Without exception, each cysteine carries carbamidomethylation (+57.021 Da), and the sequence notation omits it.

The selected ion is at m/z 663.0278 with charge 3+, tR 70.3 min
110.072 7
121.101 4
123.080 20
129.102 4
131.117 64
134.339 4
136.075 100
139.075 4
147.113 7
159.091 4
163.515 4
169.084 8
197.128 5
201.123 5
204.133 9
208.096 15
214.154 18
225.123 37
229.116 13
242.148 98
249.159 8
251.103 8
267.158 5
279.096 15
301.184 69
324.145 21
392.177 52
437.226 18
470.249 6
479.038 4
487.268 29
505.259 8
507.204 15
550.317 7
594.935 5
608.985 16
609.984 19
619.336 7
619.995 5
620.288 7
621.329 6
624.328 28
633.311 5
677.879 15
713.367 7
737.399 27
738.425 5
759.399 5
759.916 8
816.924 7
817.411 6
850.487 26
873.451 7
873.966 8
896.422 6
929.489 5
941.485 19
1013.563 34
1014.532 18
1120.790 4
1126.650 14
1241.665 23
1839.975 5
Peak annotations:
| m/z | ion |
|---|---|
| 147.113 | y1+ |
| 204.133 | y2+ |
| 301.184 | y3+ |
| 487.268 | y4+ |
| 624.328 | y5+ |
| 737.399 | y6+ |
| 850.487 | y7+ |
| 1013.563 | y8+ |
| 1126.650 | y9+ |
| 1241.665 | y10+ |
| 621.329 | y10++ |
| 677.879 | y11++ |
| 759.399 | y12++ |
| 816.924 | y13++ |
| 873.451 | y14++ |
| 242.148 | b2+ |
| 129.102 | y1-H2O+ |
| 225.123 | b2-NH3+ |
| 214.154 | a2+ |
| 201.123 | int(LD-CO) |
| 229.116 | int(LD) |
| 251.103 | int(DY-CO) |
| 279.096 | int(DY) |
| 324.145 | int(HW) |
| 392.177 | int(LDY) |
| 437.226 | int(IHW) |
| 507.204 | int(DYLD) |
| 110.072 | imm H |
| 136.075 | imm Y |
| 159.091 | imm W |
Peptide call: LQLDYLDLYLIHWPGK
Confidence: firm
Calculated mass: 1986.0615 Da
Precursor mass error: +0.0 ppm
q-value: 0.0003
Protein's organism: Bacillus subtilis
Precursor neutral mass: 1986.062 Da
Order not fixed by the main ion series: L1-Q2

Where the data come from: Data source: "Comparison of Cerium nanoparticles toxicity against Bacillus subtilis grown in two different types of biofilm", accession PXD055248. The sample was prepared from Bacillus subtilis. Sample details: strain: NCIB3610. Enzymatic digestion was performed using trypsin. Mass spectrometer: Q Exactive.